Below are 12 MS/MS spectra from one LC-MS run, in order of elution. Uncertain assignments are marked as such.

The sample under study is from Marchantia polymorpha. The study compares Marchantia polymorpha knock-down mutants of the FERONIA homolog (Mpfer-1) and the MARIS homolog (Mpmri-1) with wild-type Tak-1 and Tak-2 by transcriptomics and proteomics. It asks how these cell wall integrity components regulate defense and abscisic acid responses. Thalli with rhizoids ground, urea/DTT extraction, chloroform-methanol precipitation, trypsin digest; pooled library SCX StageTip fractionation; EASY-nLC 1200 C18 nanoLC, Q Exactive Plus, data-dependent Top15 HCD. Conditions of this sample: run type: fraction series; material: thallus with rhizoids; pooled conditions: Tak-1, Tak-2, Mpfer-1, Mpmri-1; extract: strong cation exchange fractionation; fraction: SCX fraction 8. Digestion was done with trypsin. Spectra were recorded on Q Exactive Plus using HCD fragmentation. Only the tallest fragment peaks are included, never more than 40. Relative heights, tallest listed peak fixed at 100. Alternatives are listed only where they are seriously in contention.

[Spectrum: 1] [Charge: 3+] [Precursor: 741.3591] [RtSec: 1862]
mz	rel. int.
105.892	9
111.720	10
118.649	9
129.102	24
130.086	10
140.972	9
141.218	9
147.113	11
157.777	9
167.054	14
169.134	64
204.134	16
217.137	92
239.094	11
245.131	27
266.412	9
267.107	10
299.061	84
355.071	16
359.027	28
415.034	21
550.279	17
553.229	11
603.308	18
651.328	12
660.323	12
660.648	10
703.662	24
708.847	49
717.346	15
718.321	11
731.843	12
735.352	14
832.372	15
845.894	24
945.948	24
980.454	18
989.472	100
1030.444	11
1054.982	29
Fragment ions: [(147.113, "y1"), (603.308, "y5"), (832.372, "y7"), (717.346, "y12++"), (845.894, "y14++"), (945.948, "y16++"), (989.472, "y17++"), (1054.982, "y18++"), (703.662, "y18+++"), (245.131, "b2"), (129.102, "y1-H2O"), (130.086, "y1-NH3"), (217.137, "a2"), (735.352, "precursor-H2O+++")]
Putative peptide: IMSSIEQKEESKNN[Deamidated]DQNVK
Match confidence: likely
Not ruled out: IMSSIEQKEESKN[Deamidated]NDQNVK, unlikely
Same sequence; the site is what is uncertain.

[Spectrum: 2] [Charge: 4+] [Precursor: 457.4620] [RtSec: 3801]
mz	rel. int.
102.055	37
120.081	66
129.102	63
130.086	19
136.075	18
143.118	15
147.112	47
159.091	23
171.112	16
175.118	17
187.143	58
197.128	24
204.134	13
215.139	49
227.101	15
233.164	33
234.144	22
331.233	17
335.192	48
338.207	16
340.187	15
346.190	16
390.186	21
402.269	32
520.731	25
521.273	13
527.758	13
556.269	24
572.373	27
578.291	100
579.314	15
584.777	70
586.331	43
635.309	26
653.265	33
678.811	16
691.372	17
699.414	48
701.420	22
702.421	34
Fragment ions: [(147.112, "y1"), (204.134, "y2"), (527.758, "y10++"), (556.269, "y11++"), (584.777, "y12++"), (635.309, "y13++"), (678.811, "y14++"), (129.102, "y1-H2O"), (130.086, "y1-NH3"), (227.101, "b4-H2O++"), (102.055, "imm E")]
Putative peptide: M[Oxidation]SHVSTGGGASLELLEGK with a calcium ion in place of two protons (+37.947 Da) (unlocalised)
Match confidence: unlikely
Not ruled out: MSH[Oxidation]VSTGGGASLELLEGK with a calcium ion in place of two protons (+37.947 Da) (unlocalised), unlikely
Same sequence; the site is what is uncertain.

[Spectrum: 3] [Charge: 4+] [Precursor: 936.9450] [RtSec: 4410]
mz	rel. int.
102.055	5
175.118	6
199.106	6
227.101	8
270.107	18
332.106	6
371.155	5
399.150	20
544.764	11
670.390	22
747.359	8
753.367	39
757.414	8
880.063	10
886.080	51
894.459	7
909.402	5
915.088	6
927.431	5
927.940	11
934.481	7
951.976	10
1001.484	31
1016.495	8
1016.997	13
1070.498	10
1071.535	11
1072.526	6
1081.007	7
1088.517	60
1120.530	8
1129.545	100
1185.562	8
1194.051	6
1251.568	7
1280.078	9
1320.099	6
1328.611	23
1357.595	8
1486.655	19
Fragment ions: [(934.481, "y9"), (1071.535, "y10"), (894.459, "y16++"), (951.976, "y17++"), (1016.495, "y18++"), (1081.007, "y19++"), (1129.545, "y20++"), (753.367, "y20+++"), (1194.051, "y21++"), (1251.568, "y22++"), (1280.078, "y23++"), (1328.611, "y24++"), (886.080, "y24+++"), (915.088, "y25+++"), (670.390, "b6"), (757.414, "b7"), (1001.484, "b9"), (1088.517, "b10"), (544.764, "b10++"), (1185.562, "b11"), (1357.595, "b13"), (1486.655, "b14"), (1072.526, "y19-NH3++"), (1120.530, "y20-H2O++"), (1320.099, "y24-NH3++"), (1070.498, "b10-H2O"), (199.106, "internal-EP-CO"), (227.101, "internal-EP"), (270.107, "internal-PGD"), (332.106, "internal-SED"), (399.150, "internal-PGDE"), (102.055, "imm E"), (1016.997, "y18++ 13C")]
Putative peptide: ARLETVSEDSPGDEPEEDDEVLFLHTSGTTSRPK selected as M+1
Match confidence: probable

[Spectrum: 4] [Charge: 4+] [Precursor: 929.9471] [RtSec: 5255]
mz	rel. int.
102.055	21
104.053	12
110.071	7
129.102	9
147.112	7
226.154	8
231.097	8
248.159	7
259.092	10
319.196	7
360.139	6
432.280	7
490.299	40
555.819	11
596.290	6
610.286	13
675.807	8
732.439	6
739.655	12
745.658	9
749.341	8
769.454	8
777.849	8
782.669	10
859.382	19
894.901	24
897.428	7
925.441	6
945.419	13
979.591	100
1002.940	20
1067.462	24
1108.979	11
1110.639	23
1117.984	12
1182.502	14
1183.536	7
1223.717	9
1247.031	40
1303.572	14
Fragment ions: [(147.112, "y1"), (248.159, "y2"), (319.196, "y3"), (432.280, "y4"), (769.454, "y7"), (979.591, "y9"), (490.299, "y9++"), (1110.639, "y10"), (555.819, "y10++"), (1223.717, "y11"), (226.154, "b2"), (897.428, "b9"), (610.286, "b12++"), (675.807, "b13++"), (749.341, "b14++"), (777.849, "b15++"), (859.382, "b16++"), (894.901, "b17++"), (945.419, "b18++"), (1002.940, "b19++"), (1067.462, "b20++"), (1117.984, "b21++"), (745.658, "b21+++"), (1182.502, "b22++"), (1247.031, "b23++"), (1303.572, "b24++"), (129.102, "y1-H2O"), (1108.979, "b21-H2O++"), (925.441, "precursor-NH3++++"), (231.097, "internal-ET"), (259.092, "internal-EE"), (360.139, "internal-ETE"), (102.055, "imm E"), (104.053, "imm M"), (110.071, "imm H")]
Putative peptide: KPEEIGAGDQGHMFGYATDETEELMPLTHVLATK selected as M+1
Match confidence: confident

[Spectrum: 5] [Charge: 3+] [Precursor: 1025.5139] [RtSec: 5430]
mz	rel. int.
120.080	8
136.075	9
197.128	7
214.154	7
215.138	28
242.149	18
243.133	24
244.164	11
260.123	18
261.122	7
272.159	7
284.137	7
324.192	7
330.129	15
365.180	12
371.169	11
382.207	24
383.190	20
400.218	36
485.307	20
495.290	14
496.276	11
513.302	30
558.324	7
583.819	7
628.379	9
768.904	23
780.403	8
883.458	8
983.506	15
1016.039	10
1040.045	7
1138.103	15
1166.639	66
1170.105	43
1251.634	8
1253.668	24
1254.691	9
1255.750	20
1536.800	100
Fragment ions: [(1255.750, "y12"), (628.379, "y12++"), (983.506, "y18++"), (1040.045, "y19++"), (1170.105, "y21++"), (1251.634, "y22++"), (243.133, "b2"), (1138.103, "y21-CH4SO++"), (324.192, "b3-H2O"), (215.138, "a2"), (330.129, "internal-VDD"), (120.080, "imm F"), (136.075, "imm Y")]
Putative peptide: EIVDDYPYLAM[Oxidation]DTEFPGVVVRPVGTFK selected as M+1
Match confidence: possible

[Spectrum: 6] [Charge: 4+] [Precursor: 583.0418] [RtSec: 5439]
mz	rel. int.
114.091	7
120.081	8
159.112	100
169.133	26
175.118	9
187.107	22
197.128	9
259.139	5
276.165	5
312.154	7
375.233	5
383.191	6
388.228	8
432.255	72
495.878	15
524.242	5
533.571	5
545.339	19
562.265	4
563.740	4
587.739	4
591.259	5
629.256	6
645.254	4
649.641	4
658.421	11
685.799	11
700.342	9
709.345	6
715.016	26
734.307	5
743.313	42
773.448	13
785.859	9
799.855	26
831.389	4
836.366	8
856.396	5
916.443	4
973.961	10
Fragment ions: [(175.118, "y1"), (276.165, "y2"), (375.233, "y3"), (432.255, "y4"), (545.339, "y5"), (658.421, "y6"), (773.448, "y7"), (831.389, "y14++"), (916.443, "y16++"), (973.961, "y17++"), (649.641, "y17+++"), (715.016, "y19+++"), (187.107, "b2"), (836.366, "b15++"), (259.139, "y2-NH3"), (159.112, "a2"), (169.133, "internal-VP-CO"), (197.128, "internal-VP"), (312.154, "internal-PVD"), (383.191, "internal-PVDA"), (120.081, "imm F")]
Putative peptide: SVPVDAVFSKDEMIDIIGVTR with a calcium ion in place of two protons (+37.947 Da) (unlocalised)
Match confidence: probable

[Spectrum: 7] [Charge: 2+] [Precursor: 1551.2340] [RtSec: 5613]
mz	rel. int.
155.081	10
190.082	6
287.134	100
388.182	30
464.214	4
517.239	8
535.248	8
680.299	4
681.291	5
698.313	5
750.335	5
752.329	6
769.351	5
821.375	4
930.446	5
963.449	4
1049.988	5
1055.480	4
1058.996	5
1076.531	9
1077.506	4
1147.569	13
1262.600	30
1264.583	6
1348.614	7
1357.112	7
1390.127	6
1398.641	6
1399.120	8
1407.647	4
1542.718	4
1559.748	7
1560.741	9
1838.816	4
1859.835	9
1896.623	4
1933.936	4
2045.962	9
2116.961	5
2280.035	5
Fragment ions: [(190.082, "y2"), (287.134, "y3"), (388.182, "y4"), (535.248, "y5"), (750.335, "y7"), (821.375, "y8"), (1055.480, "y10"), (1838.816, "y17"), (155.081, "b2"), (963.449, "b9"), (1076.531, "b10"), (1147.569, "b11"), (1262.600, "b12"), (1559.748, "b15"), (930.446, "b18++"), (2045.962, "b19"), (2116.961, "b20"), (1058.996, "b20++"), (2280.035, "b21"), (1357.112, "b25++"), (1407.647, "b26++"), (517.239, "y5-H2O"), (1542.718, "b15-NH3"), (1049.988, "b20-H2O++"), (1348.614, "b25-NH3++"), (1398.641, "b26-H2O++"), (1399.120, "b26-NH3++"), (464.214, "internal-TNFT"), (1560.741, "b15 13C")]
Putative peptide: GPIENLSDHLADPTVN[Deamidated]NAWAYATNFTPGN selected as M+1
Match confidence: possible
Not ruled out: GPIENLSDHLADPTVNN[Deamidated]AWAYATNFTPGN selected as M+1, possible

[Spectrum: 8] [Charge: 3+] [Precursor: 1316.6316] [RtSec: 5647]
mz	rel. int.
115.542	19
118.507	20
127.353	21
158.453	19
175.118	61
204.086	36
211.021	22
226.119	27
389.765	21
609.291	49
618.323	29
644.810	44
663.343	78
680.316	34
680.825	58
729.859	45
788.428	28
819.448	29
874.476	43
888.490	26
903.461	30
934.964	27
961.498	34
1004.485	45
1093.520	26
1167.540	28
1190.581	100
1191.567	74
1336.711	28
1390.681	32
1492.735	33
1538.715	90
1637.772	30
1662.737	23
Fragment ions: [(175.118, "y1"), (618.323, "y5"), (788.428, "y7"), (903.461, "y8"), (1004.485, "y9"), (1190.581, "y10"), (1390.681, "y12"), (1191.567, "y22++")]
Putative peptide: MTPQP[Oxidation]GVPAEEAGNAVAAESSTGTWTTVWTDGLTNLDR selected as M+1
Match confidence: possible
Not ruled out: MTPQPGVPAEEAGNAVAAESSTGTW[Oxidation]TTVWTDGLTNLDR selected as M+1, unlikely
Same sequence; the site is what is uncertain.

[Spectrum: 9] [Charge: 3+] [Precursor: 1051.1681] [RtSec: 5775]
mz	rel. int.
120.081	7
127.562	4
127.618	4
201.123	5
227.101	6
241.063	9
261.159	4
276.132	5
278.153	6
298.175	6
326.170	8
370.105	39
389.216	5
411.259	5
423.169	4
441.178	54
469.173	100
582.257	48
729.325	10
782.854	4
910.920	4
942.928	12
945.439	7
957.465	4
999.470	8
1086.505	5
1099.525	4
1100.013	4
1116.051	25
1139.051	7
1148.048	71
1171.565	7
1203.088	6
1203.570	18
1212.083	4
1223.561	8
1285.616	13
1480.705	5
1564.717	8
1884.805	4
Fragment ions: [(278.153, "y2"), (957.465, "y8"), (1086.505, "y9"), (1223.561, "y10"), (1480.705, "y13"), (942.928, "y17++"), (999.470, "y18++"), (1099.525, "y20++"), (1148.048, "y21++"), (1212.083, "y22++"), (1285.616, "y23++"), (241.063, "b2"), (370.105, "b3"), (469.173, "b4"), (582.257, "b5"), (729.325, "b6"), (910.920, "y17-CH4SO++"), (1116.051, "y21-CH4SO++"), (1139.051, "y21-H2O++"), (1203.088, "y22-H2O++"), (1203.570, "y22-NH3++"), (441.178, "a4"), (201.123, "internal-SL"), (227.101, "internal-PE"), (261.159, "internal-LF"), (276.132, "internal-FQ"), (298.175, "internal-PSL"), (326.170, "internal-PEV"), (389.216, "internal-LFQ"), (411.259, "internal-PSLI"), (120.081, "imm F")]
Putative peptide: C[Pyro-carbamidomethyl]PEVLFQPSLIGM[Oxidation]EASGIHETTYNSIMK
Match confidence: likely

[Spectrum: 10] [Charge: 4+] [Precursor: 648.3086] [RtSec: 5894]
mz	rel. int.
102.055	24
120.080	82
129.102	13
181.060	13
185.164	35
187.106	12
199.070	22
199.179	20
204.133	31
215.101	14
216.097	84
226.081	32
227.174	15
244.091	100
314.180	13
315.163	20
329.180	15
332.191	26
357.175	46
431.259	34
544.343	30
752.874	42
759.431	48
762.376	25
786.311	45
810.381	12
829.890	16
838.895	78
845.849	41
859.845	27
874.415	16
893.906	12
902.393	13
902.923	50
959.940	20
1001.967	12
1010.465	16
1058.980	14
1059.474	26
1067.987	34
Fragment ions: [(204.133, "y2"), (332.191, "y3"), (431.259, "y4"), (544.343, "y5"), (759.431, "y7"), (810.381, "y15++"), (838.895, "y16++"), (874.415, "y17++"), (902.923, "y18++"), (959.940, "y19++"), (1010.465, "y20++"), (1067.987, "y21++"), (244.091, "b2"), (357.175, "b3"), (129.102, "y1-H2O"), (187.106, "y2-NH3"), (314.180, "y3-H2O"), (315.163, "y3-NH3"), (829.890, "y16-H2O++"), (1058.980, "y21-H2O++"), (1059.474, "y21-NH3++"), (226.081, "b2-H2O"), (216.097, "a2"), (329.180, "a3"), (215.101, "internal-VD"), (102.055, "imm E"), (120.080, "imm F")]
Putative peptide: NEIVDTNGAGDSFVGGFLSQLVQGK with a calcium ion in place of two protons (+37.947 Da); the site is not settled
Match confidence: probable

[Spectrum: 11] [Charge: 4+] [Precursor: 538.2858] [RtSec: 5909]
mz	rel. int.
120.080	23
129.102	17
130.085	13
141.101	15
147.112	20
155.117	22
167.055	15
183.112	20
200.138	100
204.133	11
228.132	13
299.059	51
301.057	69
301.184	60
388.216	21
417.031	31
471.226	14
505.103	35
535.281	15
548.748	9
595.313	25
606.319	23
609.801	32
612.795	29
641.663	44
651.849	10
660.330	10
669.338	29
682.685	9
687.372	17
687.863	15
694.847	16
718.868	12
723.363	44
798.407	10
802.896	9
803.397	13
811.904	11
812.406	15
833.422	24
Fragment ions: [(147.112, "y1"), (204.133, "y2"), (301.184, "y3"), (388.216, "y4"), (535.281, "y5"), (606.319, "y6"), (612.795, "y12++"), (669.338, "y13++"), (718.868, "y14++"), (833.422, "y16++"), (228.132, "b2"), (129.102, "y1-H2O"), (130.085, "y1-NH3"), (687.372, "y7-H2O"), (660.330, "y13-H2O++"), (200.138, "a2"), (120.080, "imm F")]
Putative peptide: NIGSITQVIGPVLDVAFSPGK + a calcium ion in place of two protons (+37.947 Da) (site open)
Match confidence: probable

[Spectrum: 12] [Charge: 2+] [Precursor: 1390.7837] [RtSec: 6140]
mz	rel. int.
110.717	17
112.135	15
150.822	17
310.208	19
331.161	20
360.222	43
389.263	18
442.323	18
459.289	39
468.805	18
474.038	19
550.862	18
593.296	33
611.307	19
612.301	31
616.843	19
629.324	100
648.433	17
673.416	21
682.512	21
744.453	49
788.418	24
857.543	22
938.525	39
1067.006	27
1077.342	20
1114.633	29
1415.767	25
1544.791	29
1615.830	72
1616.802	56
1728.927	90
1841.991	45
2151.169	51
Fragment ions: [(360.222, "y3"), (459.289, "y4"), (673.416, "y6"), (744.453, "y7"), (857.543, "y8"), (1114.633, "y11"), (1415.767, "y14"), (1544.791, "y15"), (1615.830, "y16"), (1728.927, "y17"), (1841.991, "y18"), (2151.169, "y21"), (331.161, "b3"), (629.324, "b6"), (938.525, "b9"), (611.307, "b6-H2O"), (612.301, "b6-NH3"), (310.208, "internal-PLV")]
Putative peptide: TTQLNAPLVIIAEDVSGEALATLVVNK selected as M+1
Match confidence: confident